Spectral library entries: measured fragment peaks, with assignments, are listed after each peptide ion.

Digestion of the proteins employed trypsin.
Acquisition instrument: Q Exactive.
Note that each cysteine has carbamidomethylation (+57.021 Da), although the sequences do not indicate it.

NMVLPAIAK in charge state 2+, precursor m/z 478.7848
(101.07, 11)
(102.06, 4)
(104.05, 12) = immonium M
(110.07, 44)
(115.09, 4)
(119.05, 12)
(120.08, 43)
(125.07, 10)
(129.10, 62) = y_1-18
(130.09, 18) = y_1-17
(136.08, 100)
(141.10, 4)
(143.12, 3)
(147.04, 3)
(147.11, 26) = y_1
(153.07, 15)
(157.13, 4)
(159.06, 6)
(159.08, 3)
(159.09, 3)
(169.10, 38)
(171.10, 3)
(175.12, 12)
(183.15, 4)
(185.17, 6)
(186.12, 3)
(200.14, 6) = y_2-18
(201.07, 3)
(201.12, 6) = y_2-17
(203.12, 4)
(207.11, 9)
(211.15, 3)
(212.10, 4)
(213.16, 4)
(215.14, 4)
(218.10, 28) = a_2
(218.15, 19) = y_2
(229.06, 4) = b_2-17
(245.08, 3)
(246.09, 13) = b_2
(257.12, 4)
(260.20, 5)
(282.18, 39) = LPA internal
(311.11, 4)
(331.24, 9) = y_3
(333.18, 4)
(339.18, 69)
(353.22, 18) = PAIA internal
(354.18, 3)
(361.22, 6)
(367.27, 4)
(369.25, 5)
(381.25, 4) = VLPA internal
(402.27, 4) = y_4
(442.56, 7)
(499.33, 55) = y_5
(506.21, 3)
(594.40, 3)
(612.41, 12) = y_6
(665.89, 4)
(667.27, 4)
(711.47, 5)
(783.05, 4)
(872.86, 4)
P(correct): 99%

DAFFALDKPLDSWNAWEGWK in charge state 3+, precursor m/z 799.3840
(102.05, 5) = immonium E
(120.08, 100) = immonium F
(129.10, 25) = y_1-18
(130.06, 3)
(130.09, 3) = y_1-17
(132.87, 2)
(136.08, 3)
(141.07, 2)
(147.11, 5) = y_1
(159.08, 10) = a_2
(159.09, 19) = immonium W
(173.13, 3)
(175.12, 8)
(183.11, 2)
(187.07, 11) = b_2
(187.14, 3)
(191.12, 2) = AF-28 internal
(199.07, 3)
(201.12, 3)
(213.09, 2)
(215.14, 2)
(217.08, 2)
(219.11, 6) = AF internal
(226.12, 9)
(243.14, 3)
(244.13, 6) = DK internal
(260.73, 2)
(267.15, 5) = FF-28 internal
(278.96, 2)
(289.12, 3)
(295.14, 3) = FF internal
(314.17, 2)
(326.17, 3) = PLD internal
(334.14, 7) = b_3
(390.21, 9) = y_3
(435.19, 2)
(443.91, 6)
(481.21, 2) = b_4
(519.26, 4) = y_4
(609.29, 11)
(724.32, 3)
(745.36, 3) = b_13-17^2
(776.38, 4) = y_6
(924.44, 5)
(1040.01, 3)
(1163.52, 4) = y_9
(1488.67, 4) = y_12
(1731.81, 4) = y_14
P(correct): 99%